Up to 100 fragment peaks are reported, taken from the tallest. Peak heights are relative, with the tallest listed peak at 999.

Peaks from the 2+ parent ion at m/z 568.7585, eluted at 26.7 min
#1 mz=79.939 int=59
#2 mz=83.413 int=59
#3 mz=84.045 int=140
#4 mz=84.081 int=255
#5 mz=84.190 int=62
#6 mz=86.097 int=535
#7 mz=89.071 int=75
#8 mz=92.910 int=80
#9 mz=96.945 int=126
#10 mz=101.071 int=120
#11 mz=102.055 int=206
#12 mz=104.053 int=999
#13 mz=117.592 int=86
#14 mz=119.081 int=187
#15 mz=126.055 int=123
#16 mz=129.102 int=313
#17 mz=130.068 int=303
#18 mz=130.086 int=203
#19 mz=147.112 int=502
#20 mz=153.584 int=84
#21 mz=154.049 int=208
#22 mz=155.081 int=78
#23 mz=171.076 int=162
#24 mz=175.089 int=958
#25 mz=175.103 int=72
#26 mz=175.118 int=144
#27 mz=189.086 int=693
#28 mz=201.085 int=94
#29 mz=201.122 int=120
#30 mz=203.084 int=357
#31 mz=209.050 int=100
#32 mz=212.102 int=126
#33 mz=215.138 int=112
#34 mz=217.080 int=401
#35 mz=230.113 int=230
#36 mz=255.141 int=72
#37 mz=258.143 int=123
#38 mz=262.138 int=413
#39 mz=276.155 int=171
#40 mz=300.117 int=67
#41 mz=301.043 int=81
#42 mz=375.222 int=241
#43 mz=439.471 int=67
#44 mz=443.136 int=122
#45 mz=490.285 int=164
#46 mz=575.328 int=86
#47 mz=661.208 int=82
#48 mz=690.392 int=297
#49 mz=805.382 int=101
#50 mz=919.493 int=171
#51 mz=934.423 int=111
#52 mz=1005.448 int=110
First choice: MAEDDTVIDK
Assignment confidence: 99%
Molecular formula: C46H77N11O20S
Precursor mass error: -3.7 ppm
Explained intensity: 62%
Cleavages seen: 6 of 9
Source protein: Iron-sulfur cluster insertion protein ErpA 2 (erpA, A0A0K2GHP6)
Location: 47-56
Species: Nitrospira moscoviensis
Order not shown by the fragments: M1-A2, T6-V7
Explained peaks:
84.05,imm. E-18
84.08,imm. K-17
86.10,imm. L/I
102.06,imm. E
104.05,imm. M
129.10,y1-18
130.09,y1-17
147.11,y1
175.09,a2
189.09,DT-28 internal
201.09,AE internal
201.12,TV internal
203.08,b2
217.08,DT internal
262.14,y2
375.22,y3
575.33,y5
805.38,y7
934.42,y8

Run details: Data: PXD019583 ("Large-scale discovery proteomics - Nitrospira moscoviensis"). Species of origin: Nitrospira moscoviensis. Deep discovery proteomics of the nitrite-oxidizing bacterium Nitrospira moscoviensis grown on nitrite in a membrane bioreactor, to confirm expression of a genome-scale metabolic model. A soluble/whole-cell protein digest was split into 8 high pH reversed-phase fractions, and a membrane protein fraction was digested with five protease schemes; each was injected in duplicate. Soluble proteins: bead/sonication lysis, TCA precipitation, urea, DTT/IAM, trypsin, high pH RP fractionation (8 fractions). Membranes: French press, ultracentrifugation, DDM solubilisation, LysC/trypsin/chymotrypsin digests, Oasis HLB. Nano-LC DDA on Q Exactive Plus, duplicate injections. Conditions of this sample: run type: fraction series; strain: M-1; genome: NZ_CP011801.1; material: cells; medium: NOB mineral salts medium with nitrite; setting: membrane bioreactor, steady state; extract: soluble protein fraction, high pH reversed-phase fractionated; fraction: high pH fraction 1. Digest: trypsin.